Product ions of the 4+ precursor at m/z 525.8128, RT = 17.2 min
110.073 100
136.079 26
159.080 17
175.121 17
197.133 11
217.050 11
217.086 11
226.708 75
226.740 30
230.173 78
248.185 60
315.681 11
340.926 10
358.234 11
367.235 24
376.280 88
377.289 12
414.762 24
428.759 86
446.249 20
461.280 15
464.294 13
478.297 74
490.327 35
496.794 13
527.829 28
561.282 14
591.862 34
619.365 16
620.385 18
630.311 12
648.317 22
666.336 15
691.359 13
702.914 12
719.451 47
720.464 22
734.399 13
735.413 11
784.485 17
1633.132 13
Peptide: [+229.1629]-HPGVVHVVQALDENK[+229.1629]
How sure: 99%
Next best: none close
Mods: a TMT 6/10/11-plex tag on the N-terminus and a TMT 6/10/11-plex tag on K15
Elemental formula: C88[13C]8H156N24[15N]2O26
Calculated monoisotopic mass: 2099.1893 Da
Error: +15.6 ppm
Cleavages seen: 12 of 14
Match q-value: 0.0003
Order not fixed by the main ion series: G3-V4, A10-L11
Identified fragments:
imm(H): 110.073
whole tag: 230.173
b1: 367.235
y1: 376.280
y1+i: 377.289
b6(2+): 428.759
b2: 464.294
b7(2+): 478.297
y2: 490.327
b8(2+): 527.829
b9(2+): 591.862
y3: 619.365
b4: 620.385
b5: 719.451
b5+i: 720.464
y4: 734.399
y4+i: 735.413

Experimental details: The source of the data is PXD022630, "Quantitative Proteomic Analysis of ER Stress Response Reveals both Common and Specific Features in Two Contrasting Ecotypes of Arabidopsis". The sample originates from Arabidopsis thaliana. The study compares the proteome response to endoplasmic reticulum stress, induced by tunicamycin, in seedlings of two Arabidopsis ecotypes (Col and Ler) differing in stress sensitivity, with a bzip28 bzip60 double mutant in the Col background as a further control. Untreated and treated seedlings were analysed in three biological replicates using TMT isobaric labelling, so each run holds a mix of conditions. Whole 9-day-old seedlings treated 12 h with 5 µg/mL tunicamycin or untreated; urea lysis, TCA precipitation, trypsin digestion, TMT labelling, high-pH reverse-phase fractionation, nanoLC-MS/MS on Q Exactive Plus. Sample details: material: whole seedlings. Digestion enzyme: trypsin. Spectra were acquired by HCD fragmentation.